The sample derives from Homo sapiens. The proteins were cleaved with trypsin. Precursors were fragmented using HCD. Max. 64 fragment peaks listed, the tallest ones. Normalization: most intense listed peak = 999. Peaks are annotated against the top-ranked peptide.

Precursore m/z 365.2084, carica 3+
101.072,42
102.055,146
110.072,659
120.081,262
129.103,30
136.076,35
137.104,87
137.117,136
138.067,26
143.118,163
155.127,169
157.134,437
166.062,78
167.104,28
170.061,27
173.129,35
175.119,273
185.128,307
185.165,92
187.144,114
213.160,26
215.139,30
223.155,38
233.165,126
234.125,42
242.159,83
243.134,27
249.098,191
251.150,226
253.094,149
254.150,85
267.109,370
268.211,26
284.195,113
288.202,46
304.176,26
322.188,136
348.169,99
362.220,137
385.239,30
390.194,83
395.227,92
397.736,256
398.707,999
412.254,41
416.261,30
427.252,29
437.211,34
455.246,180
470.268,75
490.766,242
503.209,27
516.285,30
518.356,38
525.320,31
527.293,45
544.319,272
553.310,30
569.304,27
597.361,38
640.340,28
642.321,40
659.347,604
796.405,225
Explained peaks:
ion	m/z
immonium Q	101.072
immonium H	110.072
a2	157.134
y1	175.119
b2	185.128
LH-CO internal	223.155
LH internal	251.150
HD internal	253.094
y2	288.202
ALH internal	322.188
y6-NH3²⁺	390.194
y6²⁺	398.707
y3	416.261
ALHD internal	437.211
y7²⁺	455.246
y8²⁺	490.766
y4-NH3	527.293
y4	544.319
y5-NH3	642.321
y5	659.347
y6	796.405
Sequence: LALHDQQLR (prob. 99%)
Modifications: none
Formula: C47H80N16O14
Calculated mass: 1092.6040 Da
Share of listed intensity explained: 59%
Bonds covered: 8 of 8
From protein: Vimentin-type intermediate filament-associated coiled-coil protein (VMAC, Q2NL98)
Residues: 44-52
Precursor neutral mass: 1092.603 Da
Stretches of unproven order: none